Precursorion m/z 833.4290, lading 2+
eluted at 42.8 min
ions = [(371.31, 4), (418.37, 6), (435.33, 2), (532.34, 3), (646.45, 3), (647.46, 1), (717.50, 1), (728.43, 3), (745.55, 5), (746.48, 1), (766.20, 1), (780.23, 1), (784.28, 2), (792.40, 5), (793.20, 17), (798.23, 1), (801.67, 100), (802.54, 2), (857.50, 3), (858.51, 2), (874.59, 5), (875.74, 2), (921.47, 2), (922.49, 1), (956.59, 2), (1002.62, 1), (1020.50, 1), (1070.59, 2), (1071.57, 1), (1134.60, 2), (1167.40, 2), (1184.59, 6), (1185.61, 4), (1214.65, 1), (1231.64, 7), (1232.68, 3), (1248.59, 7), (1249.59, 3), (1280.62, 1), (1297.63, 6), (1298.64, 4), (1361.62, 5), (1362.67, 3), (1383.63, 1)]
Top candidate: [iTRAQ8plex]-INNVEQNDM[Oxidation]LR
Confidence: high, 99%
Other candidates: none
Modified residues: an iTRAQ 8-plex tag on the N-terminus and oxidation on M9
Elemental formula: C61[13C]7H116N21[15N]O24S
Calculated monoisotopic mass: 1664.8459 Da
Precursor mass error: -1.5 ppm
Intensity explained: 25%
Bond coverage: 5 of 10
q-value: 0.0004
Source protein: Sodium/hydrogen exchanger (Slc9a7, A0ABK0LXD6)
Fragment annotation: b1 (418.37); y3 (435.33); b3 (646.45); b3 iso1 (647.46); b4-17 (728.43); b4 (745.55); b4 iso1 (746.48); y6 (792.40); b5-17 (857.50); b5-17 iso1 (858.51); b5 (874.59); b5 iso1 (875.74); y7 (921.47); y7 iso1 (922.49); y10 (1248.59); y10 iso1 (1249.59); b9-17 (1361.62); b9-17 iso1 (1362.67)

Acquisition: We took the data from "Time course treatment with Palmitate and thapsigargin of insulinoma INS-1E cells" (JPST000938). Species sampled: Rattus rattus. Conditions of this sample: material: INS-1E insulinoma cells; strain: INS-1E. Digest: trypsin. Fragmentation was carried out by CID, with LTQ Orbitrap Velos as the instrument. MS2 resolution: low (0.5 m/z tolerance).